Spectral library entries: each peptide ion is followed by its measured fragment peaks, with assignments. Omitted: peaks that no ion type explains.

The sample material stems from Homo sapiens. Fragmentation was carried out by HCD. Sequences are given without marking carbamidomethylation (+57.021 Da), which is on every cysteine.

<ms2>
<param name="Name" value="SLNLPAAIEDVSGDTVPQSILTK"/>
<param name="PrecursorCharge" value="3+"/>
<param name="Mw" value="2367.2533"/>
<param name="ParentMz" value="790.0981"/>
<productMz>1245.671 1158.637 986.600 786.475 667.380 650.359 597.290 561.367 482.263 428.252 426.238 400.257 393.741 361.247 353.219 315.168 313.153 295.141 287.174 248.162 245.076 240.135 228.135 226.120 215.140 211.146 201.124 200.141 197.130 187.145 187.109 185.130 183.150 173.129 169.134 169.098 157.134 147.114 141.103 130.087 129.103</productMz>
<ab>9 6 8 100 10 5 18 9 8 17 7 11 28 11 9 54 9 9 5 8 5 20 8 16 7 6 26 12 7 7 5 7 6 33 10 13 6 10 7 7 11</ab>
<ion>"y12" "y11" "y9" "y7" "b7" "b7-NH3" "internal PAAIED" "y5" "internal PAAIE" "b4" "internal TVPQ" "a4" "y7²⁺" "y3" "internal LPAA" "b3" "internal PQS" "internal PQS-H2O" "a3" "y2" "internal ED" "internal PAA" "internal LN" "internal PQ" "internal LT" "internal LP" "b2" "internal LN-CO" "internal VP" "internal LT-CO" "internal VS" "internal AI" "internal LP-CO" "a2" "internal VP-CO" "internal PA" "internal AI-CO" "y1" "internal PA-CO" "y1-NH3" "y1-H2O"</ion>
</ms2>
Conf.: high, 99%

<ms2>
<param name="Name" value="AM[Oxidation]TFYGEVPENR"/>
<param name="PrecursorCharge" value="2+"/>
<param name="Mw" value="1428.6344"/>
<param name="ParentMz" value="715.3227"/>
<productMz>1211.564 1110.516 963.449 915.391 897.377 887.394 816.316 800.386 798.310 783.357 743.362 706.316 683.321 630.254 614.322 612.246 602.262 597.280 515.255 498.227 467.194 449.184 439.199 418.201 320.126 302.115 292.131 289.160 256.127 249.122 249.089 221.128 221.091 219.079 175.118 155.081 136.075 120.081</productMz>
<ab>36 21 70 18 11 2 3 72 3 2 9 23 9 7 28 3 6 3 100 3 11 13 6 2 22 14 2 14 5 2 2 6 2 34 11 2 9 3</ab>
<ion>"y10" "y9" "y8" "b8" "b8-H2O" "a8" "b7" "y7" "b7-H2O" "y7-NH3" "y6" "parent-H2O²⁺" "parent-CH4SO²⁺" "b5" "y5" "b5-H2O" "a5" "y10-H2O²⁺" "y4" "y4-NH3" "b4" "b4-H2O" "a4" "y3" "b3" "b3-H2O" "a3" "y2" "b3-CH4SO" "internal TF" "internal M[Oxidation]T" "internal TF-CO" "internal YG" "b2" "y1" "b2-CH4SO" "immonium Y" "immonium F"</ion>
</ms2>
Conf.: high, 99%